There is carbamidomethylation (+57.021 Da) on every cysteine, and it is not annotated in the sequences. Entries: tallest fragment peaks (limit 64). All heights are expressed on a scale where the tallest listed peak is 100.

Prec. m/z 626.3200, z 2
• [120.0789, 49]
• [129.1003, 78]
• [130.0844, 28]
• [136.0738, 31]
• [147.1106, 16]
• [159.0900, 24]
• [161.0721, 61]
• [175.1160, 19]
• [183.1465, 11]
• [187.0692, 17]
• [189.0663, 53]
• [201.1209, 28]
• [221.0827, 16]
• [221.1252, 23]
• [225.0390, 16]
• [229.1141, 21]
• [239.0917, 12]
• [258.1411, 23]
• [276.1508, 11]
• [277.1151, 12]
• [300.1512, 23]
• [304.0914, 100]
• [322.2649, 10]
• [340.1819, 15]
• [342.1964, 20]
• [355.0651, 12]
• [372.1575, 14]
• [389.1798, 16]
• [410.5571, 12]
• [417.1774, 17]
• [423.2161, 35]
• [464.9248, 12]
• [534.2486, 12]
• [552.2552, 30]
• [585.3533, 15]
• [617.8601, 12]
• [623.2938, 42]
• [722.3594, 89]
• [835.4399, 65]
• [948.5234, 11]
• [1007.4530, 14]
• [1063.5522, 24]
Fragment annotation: 147.1106 is y1 +K; 276.1508 is y2 +E; 423.2161 is y3 +F; 552.2552 is y4 +E; 623.2938 is y5 +A; 722.3594 is y6 +V; 835.4399 is y7 +L; 948.5234 is y8 +L; 1063.5522 is y9 +D; 189.0663 is b2 +GM; 304.0914 is b3 +D; 417.1774 is b4 +L; 129.1003 is y1-H2O; 130.0844 is y1-NH3; 258.1411 is y2-H2O; 534.2486 is y4-H2O; 161.0721 is a2; 389.1798 is a4; 201.1209 is internal-DL-CO; 229.1141 is internal-DL; 277.1151 is internal-EF; 300.1512 is internal-VAE; 342.1964 is internal-DLL; 120.0789 is F immonium
Best candidate: GMDLLVAEFEK (prob. 99%)
Modified residues: none
Cleavages seen: 9 of 10
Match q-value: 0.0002
Measured neutral mass: 1250.625 Da
Order not fixed by the main ion series: G1-M2

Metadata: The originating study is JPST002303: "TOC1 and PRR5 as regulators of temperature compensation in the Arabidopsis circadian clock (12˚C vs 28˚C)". The sample originates from Arabidopsis thaliana. Digested with trypsin. Mass spectrometer: Orbitrap Exploris 480. Fragmentation method: HCD.